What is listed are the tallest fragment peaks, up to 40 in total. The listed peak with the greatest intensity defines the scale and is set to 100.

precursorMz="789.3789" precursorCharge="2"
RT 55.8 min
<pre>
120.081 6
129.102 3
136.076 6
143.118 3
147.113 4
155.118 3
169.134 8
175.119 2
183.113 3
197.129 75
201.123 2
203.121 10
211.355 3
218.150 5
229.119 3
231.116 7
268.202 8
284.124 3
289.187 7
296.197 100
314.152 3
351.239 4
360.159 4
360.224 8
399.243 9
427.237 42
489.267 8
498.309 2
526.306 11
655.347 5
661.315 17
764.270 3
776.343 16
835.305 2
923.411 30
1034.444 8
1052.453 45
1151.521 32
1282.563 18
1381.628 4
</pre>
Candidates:
1) (+26)-IGVMVEFDGDEAAAK - 0.90
Matched intensity: 94%
Backbone bonds with an ion: 12 of 14
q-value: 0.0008
Organism: Cupriavidus necator
Fragment ions: 296.197 b3+, 197.129 b2+, 1052.453 y10+, 427.237 b4+, 1151.521 y11+, 923.411 y9+, 1282.563 y12+, 661.315 y7+, 776.343 y8+, 526.306 b5+, 203.121 internal VM-CO, 399.243 a4+, 268.202 a3+, 360.224 y4+, 169.134 a2+, 489.267 y5+, 1034.444 y10-H2O+, 231.116 internal VM, 289.187 y3+, 120.081 imm F, 655.347 b6+, 218.150 y2+, 147.113 y1+, 360.159 internal MVE, 1381.628 y13+, 229.119 internal VE, 129.102 y1-H2O+, 498.309 a5+, 201.123 y2-NH3+

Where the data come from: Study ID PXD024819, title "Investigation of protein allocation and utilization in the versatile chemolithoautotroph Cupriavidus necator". Material from Cupriavidus necator H16 was analysed. Experimental condition: strain: H16 (DSM 428); genome: GCA_000009285.2; material: whole cells; setting: chemostat steady state; medium: minimal medium, ammonium limitation (fructose carbon source); dilution rate: 0.20 per hour. Peptides were generated by digestion with trypsin. Acquired on Q Exactive HF with HCD.